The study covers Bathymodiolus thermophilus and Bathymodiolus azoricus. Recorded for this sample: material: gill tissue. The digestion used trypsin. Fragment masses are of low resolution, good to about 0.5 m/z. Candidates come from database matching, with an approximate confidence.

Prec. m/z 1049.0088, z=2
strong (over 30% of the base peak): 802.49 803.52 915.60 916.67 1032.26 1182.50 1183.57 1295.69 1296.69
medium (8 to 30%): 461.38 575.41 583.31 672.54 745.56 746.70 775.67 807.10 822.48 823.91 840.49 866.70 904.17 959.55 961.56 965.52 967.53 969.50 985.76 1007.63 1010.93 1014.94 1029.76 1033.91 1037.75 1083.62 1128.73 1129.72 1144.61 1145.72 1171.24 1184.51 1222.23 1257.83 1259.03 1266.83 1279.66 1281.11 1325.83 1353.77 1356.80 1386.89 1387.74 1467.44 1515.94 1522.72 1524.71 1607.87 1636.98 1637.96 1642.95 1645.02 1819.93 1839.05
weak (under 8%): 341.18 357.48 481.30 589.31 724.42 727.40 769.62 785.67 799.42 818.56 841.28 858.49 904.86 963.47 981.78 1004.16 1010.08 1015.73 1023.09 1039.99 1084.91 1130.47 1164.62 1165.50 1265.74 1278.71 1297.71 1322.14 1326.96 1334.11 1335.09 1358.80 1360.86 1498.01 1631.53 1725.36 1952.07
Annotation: 341.18: b3 | 461.38: y4 | 575.41: y5 | 583.31: b5 | 727.40: y7-H2O | 745.56: y7 | 746.70: y7 M+1 | 802.49: y8 | 803.52: y8 M+1 | 822.48: b7-H2O or y15^2 | 840.49: b7 | 915.60: y9 | 969.50: b8 | 1014.94: y10 | 1083.62: b9 | 1128.73: y11 | 1129.72: y11 M+1 | 1164.62: b10-H2O | 1165.50: b10-NH3 | 1182.50: b10 | 1183.57: b10 M+1 | 1257.83: y12 | 1259.03: y12 M+1 | 1278.71: b11-NH3 | 1295.69: b11 | 1296.69: b11 M+1 | 1386.89: y13 | 1387.74: y13 M+1 | 1522.72: b14 | 1636.98: b15 | 1637.96: b15 M+1 | 1819.93: b17-H2O
Likeliest peptide: [Gln->pyro-Glu]-QDNIEQEENVLGGLNSNLK
Conf.: confident
Calculated monoisotopic mass: 2096.0022 Da | Bonds covered: 11 of 18 | Observed mass: 2096.003 Da | Residues whose order the peaks leave open: Q1-N3, I4-E5, G13-L14, S16-K19